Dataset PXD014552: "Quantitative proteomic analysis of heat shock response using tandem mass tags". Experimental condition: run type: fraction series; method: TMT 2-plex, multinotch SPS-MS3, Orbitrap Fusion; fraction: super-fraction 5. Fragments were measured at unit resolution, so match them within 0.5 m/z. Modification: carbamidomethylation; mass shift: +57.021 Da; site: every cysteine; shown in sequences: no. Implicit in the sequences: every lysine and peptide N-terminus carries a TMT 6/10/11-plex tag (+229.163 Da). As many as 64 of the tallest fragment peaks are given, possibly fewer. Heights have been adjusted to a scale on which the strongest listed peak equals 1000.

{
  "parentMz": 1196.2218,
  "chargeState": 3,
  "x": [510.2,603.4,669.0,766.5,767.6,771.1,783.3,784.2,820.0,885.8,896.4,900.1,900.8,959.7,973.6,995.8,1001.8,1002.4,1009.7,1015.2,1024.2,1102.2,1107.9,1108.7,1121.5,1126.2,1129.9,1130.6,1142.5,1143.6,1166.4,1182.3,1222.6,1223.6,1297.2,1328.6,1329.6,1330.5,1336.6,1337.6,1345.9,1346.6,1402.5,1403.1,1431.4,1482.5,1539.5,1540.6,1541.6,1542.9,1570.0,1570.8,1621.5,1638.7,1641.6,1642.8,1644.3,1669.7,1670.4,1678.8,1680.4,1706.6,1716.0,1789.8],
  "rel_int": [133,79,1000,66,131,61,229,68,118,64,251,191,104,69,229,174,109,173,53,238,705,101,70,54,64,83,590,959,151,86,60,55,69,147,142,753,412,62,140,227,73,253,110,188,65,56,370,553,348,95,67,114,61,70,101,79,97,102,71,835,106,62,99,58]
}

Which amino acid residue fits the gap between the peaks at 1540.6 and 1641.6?
They sit 101.0 apart, and that matches threonine (T) (residue mass 101.0).

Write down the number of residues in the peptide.
Residue count: 30.

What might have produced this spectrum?
AFPMREFLDSGSACFTPDGEFVLGTDYDGR
Estimated confidence: 0.99
Could also be: none

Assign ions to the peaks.
669.0 (b9(2+)), 1328.6 (y12), 1024.2 (b16(2+)), 1129.9 (b18(2+)), 1540.6 (y14), 1329.6 (y12+i), 1539.5 (b26(2+)), 1541.6 (y14+i), 896.4 (y8), 1015.2 (b16-18(2+) or y27(3+)), 783.3 (y7), 973.6 (b15(2+)), 900.1 (b14(2+)), 1403.1 (b23(2+)), 1142.5 (y10), 1336.6 (b9), 510.2 (y4), 820.0 (b13(2+)), 1641.6 (y15), 1143.6 (y10+i), 1126.2 (y21(2+)), 1642.8 (y15+i), 1638.7 (b13), 784.2 (y7+i), 1570.0 (y28(2+)), 1431.4 (b24(2+)), 1706.6 (b29(2+))

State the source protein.
COMPASS component SWD2 (SWD2, P36104), residues 244 to 273.

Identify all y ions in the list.
y4, y7, y8, y10, y12, y14, y15, y21 and y28.